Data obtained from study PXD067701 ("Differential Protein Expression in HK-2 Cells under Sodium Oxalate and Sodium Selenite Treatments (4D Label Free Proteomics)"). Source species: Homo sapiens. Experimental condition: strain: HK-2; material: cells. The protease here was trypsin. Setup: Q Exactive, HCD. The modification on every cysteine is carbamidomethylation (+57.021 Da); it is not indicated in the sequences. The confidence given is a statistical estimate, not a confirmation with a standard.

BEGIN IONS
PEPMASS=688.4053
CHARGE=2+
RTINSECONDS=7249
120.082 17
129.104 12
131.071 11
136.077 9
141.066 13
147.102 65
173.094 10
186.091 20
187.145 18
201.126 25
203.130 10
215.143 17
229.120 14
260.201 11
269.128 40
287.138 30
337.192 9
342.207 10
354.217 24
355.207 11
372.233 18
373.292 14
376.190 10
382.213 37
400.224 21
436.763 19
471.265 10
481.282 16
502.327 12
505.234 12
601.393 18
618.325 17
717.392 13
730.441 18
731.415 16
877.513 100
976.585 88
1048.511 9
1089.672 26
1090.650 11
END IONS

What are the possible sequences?
GGATLVFEVELLK - 0.99

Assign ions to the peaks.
[(120.082, "imm(F)"), (129.104, "y1-H2O"), (173.094, "internal-AT"), (186.091, "b3"), (187.145, "internal-TL-CO"), (201.126, "internal-EV-CO"), (215.143, "internal-TL"), (229.120, "internal-EV"), (260.201, "y2"), (269.128, "b4-H2O"), (287.138, "b4"), (342.207, "internal-VEL"), (373.292, "y3"), (376.190, "internal-VFE"), (382.213, "b5-H2O"), (400.224, "b5"), (481.282, "b6-H2O"), (502.327, "y4"), (505.234, "internal-FEVE"), (601.393, "y5"), (730.441, "y6"), (877.513, "y7"), (976.585, "y8"), (1089.672, "y9")]